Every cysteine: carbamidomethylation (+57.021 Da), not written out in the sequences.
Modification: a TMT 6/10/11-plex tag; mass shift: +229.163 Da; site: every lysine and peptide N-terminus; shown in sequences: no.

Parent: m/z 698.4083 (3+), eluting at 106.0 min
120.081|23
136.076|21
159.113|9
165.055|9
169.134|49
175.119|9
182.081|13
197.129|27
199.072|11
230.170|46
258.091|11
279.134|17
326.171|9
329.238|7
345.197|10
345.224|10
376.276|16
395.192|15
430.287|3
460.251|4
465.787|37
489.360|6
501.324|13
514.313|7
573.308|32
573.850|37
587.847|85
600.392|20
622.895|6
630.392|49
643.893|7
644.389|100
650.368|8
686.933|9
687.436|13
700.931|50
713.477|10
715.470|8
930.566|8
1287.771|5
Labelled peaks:
644.39	b7++
587.85	b6++
700.93	b8++
169.13	internal PV-CO
230.17	cleaved tag
465.79	b4++
573.31	b3+
197.13	internal PV
120.08	imm(F)
136.08	imm(Y)
182.08	y1+
345.20	b1+
326.17	internal PVE
715.47	internal KPFL
930.57	b4+
514.31	b5++
1287.77	b7+
430.29	a2+
Leading candidate: DLDKPFLLPVESVY
Assignment confidence: probable, 90%
Modified residues: only the fixed ones | Elemental formula: C94[13C]8H159N17[15N]2O27 | Explained intensity: 64% | Bonds covered: 8 of 13 | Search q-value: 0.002 | Taxon: Mus musculus | Order not fixed by the main ion series: L2-D3, P9-V13

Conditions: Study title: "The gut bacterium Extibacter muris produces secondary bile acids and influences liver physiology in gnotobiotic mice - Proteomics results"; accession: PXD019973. organism=Mus musculus. The sample: material: liver. Cleaved with trypsin. Instrument: Q Exactive HF.